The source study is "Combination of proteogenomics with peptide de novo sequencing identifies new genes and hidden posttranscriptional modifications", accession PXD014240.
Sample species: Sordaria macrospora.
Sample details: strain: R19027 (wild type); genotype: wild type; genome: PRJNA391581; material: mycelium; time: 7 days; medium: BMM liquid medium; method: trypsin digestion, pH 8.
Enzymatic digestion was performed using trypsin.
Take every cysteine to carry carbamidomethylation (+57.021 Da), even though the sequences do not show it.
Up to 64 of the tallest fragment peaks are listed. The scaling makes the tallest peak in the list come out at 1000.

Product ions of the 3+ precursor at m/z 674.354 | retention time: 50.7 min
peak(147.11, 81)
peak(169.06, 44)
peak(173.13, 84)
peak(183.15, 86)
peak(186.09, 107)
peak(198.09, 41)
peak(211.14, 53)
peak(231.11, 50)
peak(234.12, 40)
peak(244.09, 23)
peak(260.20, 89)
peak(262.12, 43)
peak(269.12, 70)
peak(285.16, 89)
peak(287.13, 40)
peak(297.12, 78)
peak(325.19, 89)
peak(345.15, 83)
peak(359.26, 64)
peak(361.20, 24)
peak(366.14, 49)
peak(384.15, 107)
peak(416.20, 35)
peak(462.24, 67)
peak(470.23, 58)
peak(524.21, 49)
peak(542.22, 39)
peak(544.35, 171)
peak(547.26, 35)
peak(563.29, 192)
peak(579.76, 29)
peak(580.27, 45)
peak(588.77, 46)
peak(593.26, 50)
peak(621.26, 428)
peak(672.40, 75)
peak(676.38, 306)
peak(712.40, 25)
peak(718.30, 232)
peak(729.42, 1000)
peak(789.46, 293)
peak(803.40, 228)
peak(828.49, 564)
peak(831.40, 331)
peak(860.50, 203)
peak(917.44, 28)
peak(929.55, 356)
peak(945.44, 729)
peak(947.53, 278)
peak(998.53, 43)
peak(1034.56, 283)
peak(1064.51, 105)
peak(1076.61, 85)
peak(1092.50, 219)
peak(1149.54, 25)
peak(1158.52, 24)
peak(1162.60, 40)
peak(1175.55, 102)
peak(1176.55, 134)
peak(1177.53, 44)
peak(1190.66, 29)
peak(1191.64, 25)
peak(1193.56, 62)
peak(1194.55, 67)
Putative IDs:
1. YDRGEPLNFTVGQGQVIK 0.99
Mods: none
Chemical formula: C90H141N25O28
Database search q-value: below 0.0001
Protein: peptidylprolyl isomerase (SMACR_04446, A0A8S8ZUN0)
Protein positions: 103-120
Organism: Sordaria macrospora
Annotated peaks:
y1	147.11
PL-CO internal	183.15
GQ internal	186.09
PL internal	211.14
NF-CO internal	234.12
y2	260.20
NF internal	262.12
VGQ internal	285.16
PLN internal	325.19
y3	359.26
b7^2	416.20
y5	544.35
b10-NH3^2	588.77
a5	593.26
b5	621.26
y6	672.40
y7-NH3	712.40
b6	718.30
y7	729.42
a7	803.40
y8	828.49
b7	831.40
a8	917.44
y9	929.55
b8	945.44
a9	1064.51
y10	1076.61
b9	1092.50
b10-H2O	1175.55
y11	1190.66
b10	1193.56